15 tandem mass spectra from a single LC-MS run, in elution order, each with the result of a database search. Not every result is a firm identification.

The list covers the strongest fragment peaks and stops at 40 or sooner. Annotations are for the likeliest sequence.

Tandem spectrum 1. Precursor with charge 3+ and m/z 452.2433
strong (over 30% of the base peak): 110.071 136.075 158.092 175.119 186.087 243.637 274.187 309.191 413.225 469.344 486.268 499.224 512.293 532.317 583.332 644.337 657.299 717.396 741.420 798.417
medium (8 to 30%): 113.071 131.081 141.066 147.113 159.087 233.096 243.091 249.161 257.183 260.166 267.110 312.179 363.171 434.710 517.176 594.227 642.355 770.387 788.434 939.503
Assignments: Imm-H 110.071; Imm-Y 136.075; y1-NH3 158.092; y1 175.119; a2 249.161; y2 312.179; y3 413.225; y4 512.293; y5 583.332; b5 657.299; b6 770.387; y8 939.503
Rank 1: YLHENIAVTHR at M+2
ID confidence: 99%
Modified residues: none; Observed mass: 1353.708 Da (M+2 peak)

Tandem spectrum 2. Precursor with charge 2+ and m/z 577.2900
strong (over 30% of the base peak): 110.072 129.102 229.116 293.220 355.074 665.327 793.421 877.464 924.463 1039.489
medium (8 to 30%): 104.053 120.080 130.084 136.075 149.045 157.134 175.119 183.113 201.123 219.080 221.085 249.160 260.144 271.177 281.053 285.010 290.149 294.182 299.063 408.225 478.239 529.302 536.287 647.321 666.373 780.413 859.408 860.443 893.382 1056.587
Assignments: Imm-M 104.053; Imm-F 120.080; y1-H2O 129.102; y1-NH3 130.084; a2 201.123; b2 229.116; internal MK 260.144; y2 294.182; y3 408.225; y4 536.287; y5-H2O 647.321; y5 665.327; y6 793.421; b7 859.408; y7 924.463; y8 1039.489
Rank 1: IDMKEQNFK at M+1
ID confidence: 99%
Modified residues: none; Observed mass: 1152.565 Da (M+1 peak)

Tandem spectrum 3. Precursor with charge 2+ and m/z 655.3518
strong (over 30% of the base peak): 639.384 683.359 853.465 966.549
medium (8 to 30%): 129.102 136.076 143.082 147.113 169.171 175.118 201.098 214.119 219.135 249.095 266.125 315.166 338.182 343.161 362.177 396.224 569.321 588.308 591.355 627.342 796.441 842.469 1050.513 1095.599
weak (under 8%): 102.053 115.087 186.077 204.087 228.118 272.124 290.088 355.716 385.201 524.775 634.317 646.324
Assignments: a2 115.087; b2 143.082; y1 175.118; b3 214.119; internal AAE 272.124; a4 315.166; b4 343.161; y5 569.321; y6 683.359; y7 796.441; y8 853.465; y9 966.549; y10 1095.599
Rank 1: AAAEIGINASHVR at M+1
ID confidence: 90%
Modified residues: none; Observed mass: 1308.689 Da (M+1 peak)

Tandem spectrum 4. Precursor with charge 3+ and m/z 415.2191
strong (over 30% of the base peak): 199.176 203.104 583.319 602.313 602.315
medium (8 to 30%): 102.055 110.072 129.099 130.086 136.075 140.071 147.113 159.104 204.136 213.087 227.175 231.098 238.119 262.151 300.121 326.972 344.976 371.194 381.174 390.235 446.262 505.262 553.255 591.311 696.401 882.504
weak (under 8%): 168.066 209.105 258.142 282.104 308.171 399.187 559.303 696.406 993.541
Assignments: Imm-E 102.055; Imm-H 110.072; y1-NH3 130.086; y1 147.113; a2 203.104; b2-H2O 213.087; b2 231.098; y2-H2O 258.142; internal HAV 308.171; y4 446.262; y5 583.319; y6 696.406; y8 882.504; y9-H2O 993.541
Rank 1: TEESVIHAVEK at M+2
ID confidence: 99%
Modified residues: none; Observed mass: 1242.635 Da (M+2 peak)

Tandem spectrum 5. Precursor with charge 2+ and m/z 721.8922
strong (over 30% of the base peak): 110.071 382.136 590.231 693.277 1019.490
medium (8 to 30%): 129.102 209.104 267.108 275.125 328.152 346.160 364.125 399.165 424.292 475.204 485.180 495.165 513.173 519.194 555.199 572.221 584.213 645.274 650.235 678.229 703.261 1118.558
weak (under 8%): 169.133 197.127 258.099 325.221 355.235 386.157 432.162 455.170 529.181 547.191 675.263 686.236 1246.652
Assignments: a2 169.133; b2 197.127; b3 325.221; b4 424.292; y8 1019.490; y9 1118.558; y10 1246.652
Rank 1: PVKVPETQFQNR
ID confidence: 65%
Not ruled out: something else (confidence 35%)
Observed mass: 1441.770 Da

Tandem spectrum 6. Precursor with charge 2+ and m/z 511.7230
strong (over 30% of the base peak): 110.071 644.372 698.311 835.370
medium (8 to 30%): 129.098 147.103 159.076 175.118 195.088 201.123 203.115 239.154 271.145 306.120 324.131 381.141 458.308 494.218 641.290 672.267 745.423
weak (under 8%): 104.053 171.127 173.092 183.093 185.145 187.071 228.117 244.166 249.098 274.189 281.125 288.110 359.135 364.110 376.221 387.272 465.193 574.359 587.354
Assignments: Imm-H 110.071; a2 159.076; y1 175.118; b2 187.071; internal HG 195.088; b3-H2O 306.120; b3 324.131; y3-NH3 364.110; y3 381.141; y4 494.218; y5 641.290; y6 698.311; y7 835.370
Rank 1: GEHGFIGC[Methylthio]R at M+1
ID confidence: 99%
Modified residues: methylthio (MMTS) blocking on C8; Observed mass: 1021.431 Da (M+1 peak)

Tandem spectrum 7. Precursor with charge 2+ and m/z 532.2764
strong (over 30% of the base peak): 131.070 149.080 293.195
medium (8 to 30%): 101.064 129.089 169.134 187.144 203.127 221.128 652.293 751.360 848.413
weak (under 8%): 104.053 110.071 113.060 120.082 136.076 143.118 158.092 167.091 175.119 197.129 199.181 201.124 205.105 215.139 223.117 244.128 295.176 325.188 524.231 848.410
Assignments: Imm-M 104.053; y1-NH3 158.092; y1 175.119; a2 187.144; b2-H2O 197.129; b2 215.139; internal PVQ 325.188; y4 524.231; y5 652.293; y6 751.360; y7 848.413
Rank 1: TIPVQMMSR at M+1
ID confidence: 99%
Modified residues: none; Observed mass: 1062.538 Da (M+1 peak)

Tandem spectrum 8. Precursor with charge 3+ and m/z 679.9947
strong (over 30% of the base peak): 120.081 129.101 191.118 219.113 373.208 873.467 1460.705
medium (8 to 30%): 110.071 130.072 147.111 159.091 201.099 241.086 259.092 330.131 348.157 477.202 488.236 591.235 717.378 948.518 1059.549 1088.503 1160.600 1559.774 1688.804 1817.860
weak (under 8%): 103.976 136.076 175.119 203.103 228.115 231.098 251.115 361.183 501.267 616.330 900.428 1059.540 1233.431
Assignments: Imm-F 120.081; y1-H2O 129.101; y1 147.111; Imm-W 159.091; a2 191.118; b2-H2O 201.099; internal ET-CO 203.103; b2 219.113; internal ET 231.098; internal EE 259.092; internal AEE 330.131; b3 348.157; y3 373.208; b4 477.202; y4 488.236; y5 616.330; y6 717.378; y8 873.467; y16-H2O²⁺ 900.428; y9 1059.549; y10 1160.600; y13 1460.705; y14 1559.774; y15 1688.804; y16 1817.860
Rank 1: FAEEVGNETWGVTKDPEK at M+2
ID confidence: 99%
Modified residues: none; Observed mass: 2036.962 Da (M+2 peak)

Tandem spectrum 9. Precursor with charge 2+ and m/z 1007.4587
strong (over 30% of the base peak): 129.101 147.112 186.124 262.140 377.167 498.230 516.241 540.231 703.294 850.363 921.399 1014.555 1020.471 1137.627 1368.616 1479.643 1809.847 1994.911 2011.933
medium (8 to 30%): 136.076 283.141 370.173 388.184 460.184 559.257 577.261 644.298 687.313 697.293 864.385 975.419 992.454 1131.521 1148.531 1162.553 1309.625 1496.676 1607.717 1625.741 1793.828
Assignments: Imm-Y 136.076; y1 147.112; internal GK 186.124; y2 262.140; b4-H2O 370.173; y3 377.167; b4 388.184; b5-H2O 498.230; b5 516.241; y4 540.231; b6 644.298; y5 703.294; y6 850.363; b8 864.385; y7 921.399; b9-NH3 975.419; b9 992.454; y8 1020.471; y9 1148.531; b11 1162.553; b12 1309.625; y11 1368.616; y12-NH3 1479.643; y12 1496.676; y13-NH3 1607.717; y15 1809.847
Rank 1: SDGKQQGYQVAFYYDDK at M+2
ID confidence: 99%
Modified residues: none; Observed mass: 2012.903 Da (M+2 peak)

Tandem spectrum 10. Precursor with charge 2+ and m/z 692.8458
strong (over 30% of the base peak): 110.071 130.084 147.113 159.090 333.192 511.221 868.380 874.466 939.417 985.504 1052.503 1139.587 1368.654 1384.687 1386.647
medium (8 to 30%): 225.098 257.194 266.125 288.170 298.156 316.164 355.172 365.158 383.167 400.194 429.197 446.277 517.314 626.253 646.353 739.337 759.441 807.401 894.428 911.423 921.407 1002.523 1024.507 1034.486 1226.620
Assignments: Imm-H 110.071; y1-NH3 130.084; y1 147.113; Imm-W 159.090; internal SH 225.098; internal HQ 266.125; y2-NH3 316.164; y2 333.192; a4 355.172; b4-H2O 365.158; b4 383.167; internal N[Deamidated]IEA 429.197; y3 446.277; b5 511.221; y4 517.314; b6 626.253; y5 646.353; b7 739.337; y6 759.441; b8 868.380; y7 874.466; a9 911.423; b9-H2O 921.407; b9 939.417; y8-NH3 985.504; y8 1002.523; a10 1024.507; b10-H2O 1034.486; b10 1052.503; y9 1139.587; y10 1226.620; prec 1384.687
Rank 1: SASHQN[Deamidated]IEAIWK
ID confidence: 99%
Modified residues: deamidation on N6; Observed mass: 1383.677 Da

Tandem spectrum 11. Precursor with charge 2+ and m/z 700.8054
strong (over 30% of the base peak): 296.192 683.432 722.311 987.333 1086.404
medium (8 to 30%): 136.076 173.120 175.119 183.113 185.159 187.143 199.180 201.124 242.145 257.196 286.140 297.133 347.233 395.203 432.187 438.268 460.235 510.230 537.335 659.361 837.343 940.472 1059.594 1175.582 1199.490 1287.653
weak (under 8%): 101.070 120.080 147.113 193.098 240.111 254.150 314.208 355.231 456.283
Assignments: Imm-Y 136.076; y1 175.119; b2-H2O 183.113; b2 201.124; b3 314.208; y3 395.203; y4 510.230; y6 722.311; y7 837.343
Rank 1: VTIVC[Methylthio]DPDDYGR at M+2
ID confidence: 99%
Modified residues: methylthio (MMTS) blocking on C5; Observed mass: 1399.596 Da (M+2 peak)

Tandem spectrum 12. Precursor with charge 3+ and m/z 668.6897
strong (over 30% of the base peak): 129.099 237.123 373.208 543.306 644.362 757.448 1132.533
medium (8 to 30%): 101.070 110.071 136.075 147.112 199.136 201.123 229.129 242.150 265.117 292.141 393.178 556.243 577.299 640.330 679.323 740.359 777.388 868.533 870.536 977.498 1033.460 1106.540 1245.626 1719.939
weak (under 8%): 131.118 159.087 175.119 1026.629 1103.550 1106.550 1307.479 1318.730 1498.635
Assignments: Imm-Q 101.070; Imm-Y 136.075; y1 147.112; a2 237.123; b2 265.117; y3 373.208; b3 393.178; y5 543.306; b4 556.243; y6 644.362; y7 757.448; y8 870.536; y10 1026.629; b8 1033.460; b9 1132.533; b10 1245.626; y12 1318.730; y15-H2O 1719.939
Rank 1: TYQYKYEGVILTGLPEK at M+2
ID confidence: 99%
Modified residues: none; Observed mass: 2003.047 Da (M+2 peak)

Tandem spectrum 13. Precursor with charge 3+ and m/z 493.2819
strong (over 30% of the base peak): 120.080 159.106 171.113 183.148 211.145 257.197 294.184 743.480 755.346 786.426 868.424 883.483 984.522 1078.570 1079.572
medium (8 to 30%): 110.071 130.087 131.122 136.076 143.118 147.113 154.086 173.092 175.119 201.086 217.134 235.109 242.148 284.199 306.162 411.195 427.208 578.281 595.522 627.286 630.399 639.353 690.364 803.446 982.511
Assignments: Imm-H 110.071; a2 143.118; b2 171.113; y1 175.119; b3 284.199; y3 427.208; y5 627.286; y6 755.346; y7 868.424; y9 1078.570; y9 M+1 1079.572
Rank 1: IGLLPLLQAEHDR at M+3
ID confidence: 90%
Modified residues: none; Observed mass: 1476.824 Da (M+3 peak)

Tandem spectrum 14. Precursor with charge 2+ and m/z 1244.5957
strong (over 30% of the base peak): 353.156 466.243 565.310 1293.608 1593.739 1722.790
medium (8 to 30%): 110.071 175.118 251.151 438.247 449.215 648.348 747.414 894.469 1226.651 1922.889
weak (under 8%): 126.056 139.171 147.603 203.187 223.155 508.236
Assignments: Imm-H 110.071; y1 175.118; internal HL-CO 223.155; internal HL 251.151; b3 353.156; a4 438.247; b4-NH3 449.215; b4 466.243; y4 508.236; b5 565.310; b6-H2O 648.348; b7-H2O 747.414; b8 894.469; y12 1293.608; y15 1593.739; y16 1722.790; y18 1922.889
Rank 1: TNHLVTVEGGWPQFGVGAEIC[Methylthio]AR at M+1
ID confidence: 90%
Modified residues: methylthio (MMTS) blocking on C21; Observed mass: 2487.177 Da (M+1 peak)

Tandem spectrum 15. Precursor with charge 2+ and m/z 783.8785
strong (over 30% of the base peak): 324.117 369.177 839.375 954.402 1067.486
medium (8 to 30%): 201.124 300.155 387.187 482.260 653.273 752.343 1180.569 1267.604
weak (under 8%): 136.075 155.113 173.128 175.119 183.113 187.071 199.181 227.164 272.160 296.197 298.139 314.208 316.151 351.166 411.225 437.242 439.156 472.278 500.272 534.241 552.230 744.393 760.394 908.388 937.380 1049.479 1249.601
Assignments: internal LS-CO 173.128; y1 175.119; internal LS-H2O 183.113; b2 187.071; internal LS 201.124; a3 272.160; internal LSL-H2O 296.197; internal DLS-H2O 298.139; b3 300.155; internal LSL 314.208; internal DLS 316.151; y2 324.117; b4-H2O 369.177; b4 387.187; a5 472.278; b5-H2O 482.260; b5 500.272; y9²⁺ 534.241; y4 552.230; y5 653.273; y6 752.343; y7 839.375; y8-NH3 937.380; y8 954.402; y9-H2O 1049.479; y9 1067.486; y10 1180.569; y11-H2O 1249.601; y11 1267.604
Rank 1: ADLSLLN[Deamidated]SVTLDC[Methylthio]R
ID confidence: 99%
Modified residues: deamidation on N7 and methylthio (MMTS) blocking on C13; Observed mass: 1565.742 Da

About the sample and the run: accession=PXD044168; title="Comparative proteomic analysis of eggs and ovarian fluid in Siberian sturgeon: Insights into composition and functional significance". Origin (species): Acipenser baerii. Comparative proteomic study of eggs and ovarian fluid collected from the same five hormonally stimulated Siberian sturgeon females in the spawning season. The aim was to characterise the protein composition of both materials and identify differentially abundant proteins and their functions. Egg proteins extracted in urea/CHAPS lysis buffer; FASP digestion with TCEP/MMTS and trypsin; Evosep One 88 min gradient on C18 AQ column; Orbitrap Exploris 480 data-dependent acquisition, top 40, HCD NCE 30%. Protein digestion was performed with trypsin. Recorded on Orbitrap Exploris 480.